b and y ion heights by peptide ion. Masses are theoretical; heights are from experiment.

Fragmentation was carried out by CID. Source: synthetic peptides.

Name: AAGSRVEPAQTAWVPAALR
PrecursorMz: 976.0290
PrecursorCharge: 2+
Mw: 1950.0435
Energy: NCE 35
ms2:
  443.2361: 0.07  # b5
  492.7849: 0.02  # y9^2+
  527.3300: 0.18  # y5
  534.7753: 0.02  # b11^2+
  542.3045: 0.03  # b6
  570.2938: 0.01  # b12^2+
  626.3984: 0.08  # y6
  640.8591: 0.01  # y12^2+
  663.3335: 0.02  # b13^2+
  671.3471: 0.33  # b7
  712.8677: 0.01  # b14^2+
  754.9146: 0.03  # y14^2+
  768.3999: 0.02  # b8
  812.4777: 0.08  # y7
  832.9652: 0.03  # y15^2+
  839.4370: 0.04  # b9
  876.4812: 0.05  # y16^2+
  883.5148: 0.08  # y8
  888.9732: 0.03  # b18^2+
  904.9919: 0.05  # y17^2+
  940.5105: 0.10  # y18^2+
  967.4955: 0.21  # b10
  984.5625: 0.06  # y9
  1068.5432: 0.02  # b11
  1112.6211: 0.06  # y10
  1139.5803: 0.09  # b12
  1183.6582: 0.03  # y11
  1280.7109: 1.00  # y12
  1325.6597: 0.11  # b13
  1409.7535: 0.14  # y13
  1424.7281: 0.37  # b14
  1508.8220: 0.14  # y14
  1592.8180: 0.03  # b16
  1663.8551: 0.03  # b17
  1776.9391: 0.15  # b18

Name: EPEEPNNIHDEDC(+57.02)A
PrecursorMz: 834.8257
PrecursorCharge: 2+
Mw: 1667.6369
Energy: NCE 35
ms2:
  250.0856: 0.05  # y2
  356.1452: 0.02  # b3
  365.1125: 0.04  # y3
  485.1878: 0.02  # b4
  494.1552: 0.02  # y4
  544.2091: 0.02  # y9^2+
  582.2406: 0.01  # b5
  588.2518: 0.03  # b10^2+
  592.7355: 0.31  # y10^2+
  609.1821: 0.03  # y5
  652.7731: 0.02  # b11^2+
  657.2568: 0.19  # y11^2+
  696.2835: 0.02  # b6
  710.2866: 0.06  # b12^2+
  721.7781: 0.08  # y12^2+
  746.2410: 0.42  # y6
  770.3044: 0.10  # y13^2+
  790.3019: 0.16  # b13^2+
  810.3264: 0.01  # b7
  859.3251: 0.11  # y7
  923.4105: 0.04  # b8
  973.3680: 0.14  # y8
  1060.4694: 0.04  # b9
  1087.4109: 0.04  # y9
  1175.4963: 0.03  # b10
  1184.4636: 1.00  # y10
  1304.5389: 0.02  # b11
  1313.5062: 0.05  # y11
  1419.5659: 0.04  # b12
  1442.5488: 0.01  # y12

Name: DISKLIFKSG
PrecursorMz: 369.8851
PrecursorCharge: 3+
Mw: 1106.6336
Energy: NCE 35
ms2:
  219.6210: 0.01  # y4^2+
  229.1183: 0.11  # b2
  276.1630: 0.02  # y5^2+
  335.7103: 0.02  # b6^2+
  438.2347: 0.11  # y4
  440.2686: 1.00  # y8^2+
  444.2453: 0.02  # b4
  551.3188: 0.02  # y5
  557.3293: 0.03  # b5

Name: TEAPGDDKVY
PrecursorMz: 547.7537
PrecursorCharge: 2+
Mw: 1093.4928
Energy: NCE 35
ms2:
  182.0812: 0.18  # y1
  231.0975: 0.47  # b2
  281.1496: 0.03  # y2
  302.1347: 0.41  # b3
  320.1529: 0.02  # y5^2+
  397.1900: 0.24  # y7^2+
  399.1874: 0.02  # b4
  409.2445: 0.02  # y3
  432.7085: 0.42  # y8^2+
  456.2089: 0.01  # b5
  457.2167: 0.21  # b9^2+
  524.2715: 0.04  # y4
  571.2358: 0.04  # b6
  639.2985: 0.02  # y5
  686.2628: 0.01  # b7
  696.3199: 0.05  # y6
  793.3727: 1.00  # y7
  814.3577: 0.05  # b8
  864.4098: 0.47  # y8
  913.4261: 0.31  # b9

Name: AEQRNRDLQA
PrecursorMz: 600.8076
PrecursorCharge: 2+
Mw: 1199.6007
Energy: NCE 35
ms2:
  201.0870: 0.03  # b2
  218.1135: 0.01  # y2
  300.1484: 0.03  # b5^2+
  331.1976: 0.02  # y3
  378.1990: 0.02  # b6^2+
  435.7125: 0.81  # b7^2+
  436.7385: 0.12  # y7^2+
  485.2467: 0.02  # b4
  492.2545: 0.25  # b8^2+
  500.7678: 1.00  # y8^2+
  556.2838: 0.18  # b9^2+
  565.2891: 0.30  # y9^2+
  716.3686: 0.04  # y6
  870.4177: 0.01  # b7
  983.5017: 0.03  # b8

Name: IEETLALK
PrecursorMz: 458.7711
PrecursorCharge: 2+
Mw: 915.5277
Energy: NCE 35
ms2:
  147.1128: 0.02  # y1
  243.1339: 0.42  # b2
  260.1969: 0.03  # y2
  331.2340: 0.05  # y3
  372.1765: 0.04  # b3
  402.2291: 0.01  # y7^2+
  444.3181: 0.04  # y4
  545.3657: 0.11  # y5
  586.3083: 0.02  # b5
  657.3454: 0.03  # b6
  674.4083: 1.00  # y6
  770.4294: 0.02  # b7
  803.4509: 0.21  # y7

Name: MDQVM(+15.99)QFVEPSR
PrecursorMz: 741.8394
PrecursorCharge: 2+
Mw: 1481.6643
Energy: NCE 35
ms2:
  262.1510: 0.02  # y2
  359.2037: 0.94  # y3
  375.1333: 0.09  # b3
  474.2017: 0.10  # b4
  488.2463: 1.00  # y4
  505.2422: 0.01  # y8^2+
  554.7764: 0.01  # y9^2+
  587.3148: 0.29  # y5
  618.8057: 0.13  # y10^2+
  621.2371: 0.11  # b5
  676.3192: 0.05  # y11^2+
  734.3832: 0.19  # y6
  749.2957: 0.08  # b6
  862.4418: 0.22  # y7
  896.3641: 0.19  # b7
  995.4325: 0.74  # b8
  1009.4772: 0.33  # y8
  1108.5455: 0.16  # y9
  1124.4751: 1.00  # b9
  1221.5278: 0.03  # b10
  1308.5599: 0.04  # b11

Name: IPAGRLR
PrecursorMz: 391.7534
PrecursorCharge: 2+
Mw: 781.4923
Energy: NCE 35
ms2:
  175.1190: 0.05  # y1
  211.1441: 0.02  # b2
  251.1664: 0.01  # y4^2+
  286.6850: 0.04  # y5^2+
  288.2030: 0.02  # y2
  335.2114: 1.00  # y6^2+
  495.3038: 0.02  # b5
  501.3256: 0.03  # y4
  572.3627: 0.08  # y5
  608.3879: 0.03  # b6
  669.4155: 0.05  # y6

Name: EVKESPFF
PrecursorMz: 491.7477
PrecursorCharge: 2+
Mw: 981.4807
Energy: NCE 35
ms2:
  166.0863: 1.00  # y1
  229.1183: 0.05  # b2
  313.1547: 0.14  # y2
  377.6921: 0.03  # y6^2+
  409.2082: 0.22  # b7^2+
  410.2074: 0.36  # y3
  427.2263: 0.02  # y7^2+
  497.2395: 0.03  # y4
  573.2878: 0.05  # b5
  626.2820: 0.02  # y5
  670.3406: 0.03  # b6
  754.3770: 0.13  # y6
  817.4091: 0.32  # b7